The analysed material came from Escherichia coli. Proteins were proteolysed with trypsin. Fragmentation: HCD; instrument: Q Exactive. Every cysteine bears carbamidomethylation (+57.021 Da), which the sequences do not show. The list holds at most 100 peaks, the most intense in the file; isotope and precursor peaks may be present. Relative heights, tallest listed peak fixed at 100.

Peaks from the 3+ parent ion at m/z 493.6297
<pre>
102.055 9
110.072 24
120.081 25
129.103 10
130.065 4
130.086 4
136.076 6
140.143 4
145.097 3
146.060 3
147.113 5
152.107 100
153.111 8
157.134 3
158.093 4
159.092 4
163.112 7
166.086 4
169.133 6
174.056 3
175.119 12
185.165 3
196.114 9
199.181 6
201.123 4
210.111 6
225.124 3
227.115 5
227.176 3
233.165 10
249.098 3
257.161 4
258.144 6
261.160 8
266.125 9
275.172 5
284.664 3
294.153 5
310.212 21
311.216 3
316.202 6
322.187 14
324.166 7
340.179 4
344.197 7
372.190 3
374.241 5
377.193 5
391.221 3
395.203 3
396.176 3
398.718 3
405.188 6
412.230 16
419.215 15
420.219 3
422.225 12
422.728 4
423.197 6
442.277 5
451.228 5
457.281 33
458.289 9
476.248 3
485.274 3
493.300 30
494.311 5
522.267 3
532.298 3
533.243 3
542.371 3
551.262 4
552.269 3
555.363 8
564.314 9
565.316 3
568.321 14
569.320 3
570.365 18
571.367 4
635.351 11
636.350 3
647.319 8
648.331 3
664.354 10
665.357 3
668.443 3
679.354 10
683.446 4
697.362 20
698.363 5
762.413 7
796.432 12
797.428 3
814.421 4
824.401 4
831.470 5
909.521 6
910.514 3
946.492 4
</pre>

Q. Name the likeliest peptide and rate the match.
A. IK[Crotonyl]FLLVEGVHQK (secure, 99%)

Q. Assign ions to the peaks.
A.
  102.055 immonium E
  110.072 immonium H
  120.081 immonium F
  129.103 y1-H2O
  130.086 y1-NH3
  147.113 y1
  257.161 y2-H2O
  258.144 y2-NH3
  275.172 y2
  284.664 y5 2+
  310.212 b2
  311.216 b2 isotope
  340.179 y6-H2O 2+
  374.241 internal FLL
  395.203 y3-NH3
  398.718 y7 2+
  412.230 y3
  423.197 internal EGVH
  457.281 b3
  458.289 b3 isotope
  542.371 a4
  568.321 y5
  569.320 y5 isotope
  570.365 b4
  571.367 b4 isotope
  679.354 y6-H2O
  683.446 b5
  697.362 y6
  698.363 y6 isotope
  796.432 y7
  797.428 y7 isotope
  909.521 y8

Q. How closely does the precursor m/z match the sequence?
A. The calculated m/z comes out at 493.6292, for an error of +1.1 ppm.

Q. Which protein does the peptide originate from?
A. D-3-phosphoglycerate dehydrogenase (serA, P0A9T2), residues 11 to 22.

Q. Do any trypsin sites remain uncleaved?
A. No.

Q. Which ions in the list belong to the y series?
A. y1, y2, y3, y5, y6, y7 and y8.